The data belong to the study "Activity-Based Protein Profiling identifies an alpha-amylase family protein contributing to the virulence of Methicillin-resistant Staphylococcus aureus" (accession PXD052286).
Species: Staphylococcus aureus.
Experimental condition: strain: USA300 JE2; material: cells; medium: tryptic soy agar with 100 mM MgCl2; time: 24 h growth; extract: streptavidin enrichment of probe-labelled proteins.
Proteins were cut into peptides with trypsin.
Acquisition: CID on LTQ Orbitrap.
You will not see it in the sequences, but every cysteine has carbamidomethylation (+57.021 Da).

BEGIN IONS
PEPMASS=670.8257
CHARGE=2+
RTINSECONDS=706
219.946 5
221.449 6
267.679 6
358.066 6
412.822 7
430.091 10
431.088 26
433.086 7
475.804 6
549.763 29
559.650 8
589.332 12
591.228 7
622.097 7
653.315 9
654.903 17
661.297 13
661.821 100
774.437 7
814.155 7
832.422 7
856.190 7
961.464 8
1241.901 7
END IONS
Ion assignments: y5 589.33, y7 832.42, y8 961.46, y9(2+) 549.76, precursor-H2O(2+) 661.82
Putative peptide: ELHEQDSLQNK
Conf.: very likely, 90%
Modifications: none; Formula: C55H89N17O22; Monoisotopic mass: 1339.6368 Da; Explained intensity: 48%; Bonds covered: 4 of 10; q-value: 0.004; Organism: Staphylococcus aureus; Precursor neutral mass: 1339.637 Da; Residues the ladder does not order: E1-L2, Q5-D6, S7-K11